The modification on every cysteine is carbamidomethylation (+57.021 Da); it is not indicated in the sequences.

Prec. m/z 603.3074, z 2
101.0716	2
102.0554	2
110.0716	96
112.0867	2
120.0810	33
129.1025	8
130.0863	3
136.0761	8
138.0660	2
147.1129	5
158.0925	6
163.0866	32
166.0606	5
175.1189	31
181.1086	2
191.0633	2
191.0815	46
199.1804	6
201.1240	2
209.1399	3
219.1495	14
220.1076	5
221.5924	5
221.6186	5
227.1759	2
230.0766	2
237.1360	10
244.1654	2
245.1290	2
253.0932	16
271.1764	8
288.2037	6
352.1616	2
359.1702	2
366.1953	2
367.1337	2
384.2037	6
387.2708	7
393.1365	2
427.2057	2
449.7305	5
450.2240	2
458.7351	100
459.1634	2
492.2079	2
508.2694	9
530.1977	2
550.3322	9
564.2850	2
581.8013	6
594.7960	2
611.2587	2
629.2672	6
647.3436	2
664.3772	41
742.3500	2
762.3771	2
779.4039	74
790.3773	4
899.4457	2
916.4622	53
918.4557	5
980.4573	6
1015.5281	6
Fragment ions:
175.12 y1
288.20 y2
387.27 y3
550.33 y4
664.38 y5
779.40 y6
916.46 y7
458.74 y7(2+)
1015.53 y8
508.27 y8(2+)
191.08 b1
427.21 b3
158.09 y1-NH3
271.18 y2-NH3
762.38 y6-NH3
449.73 y7-H2O(2+)
450.22 y7-NH3(2+)
163.09 a1
594.80 parent-NH3(2+)
209.14 internal VH-CO
230.08 internal DN
237.14 internal VH
253.09 internal HD
352.16 internal VHD
367.13 internal HDN
492.21 internal DNYV
530.20 internal HDNY
110.07 imm. H
112.09 imm. R-NH3
120.08 imm. F
136.08 imm. Y
Peptide candidates:
1. (+43.01)-FVHDNYVIR (0.99)
Error: +1.1 ppm | Intensity explained: 83% | Taxon: Homo sapiens | Neutral mass: 1204.600 Da

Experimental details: Sample source (organism): Homo sapiens. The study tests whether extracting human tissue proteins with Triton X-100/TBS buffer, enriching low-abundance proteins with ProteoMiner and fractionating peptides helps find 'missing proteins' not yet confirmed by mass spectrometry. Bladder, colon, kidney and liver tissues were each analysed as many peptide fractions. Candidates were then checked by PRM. Experimental condition: material: liver tissue; method: LC-MS/MS, Q Exactive HF. The protein sample was treated with trypsin for digestion. Fragmentation was carried out by HCD.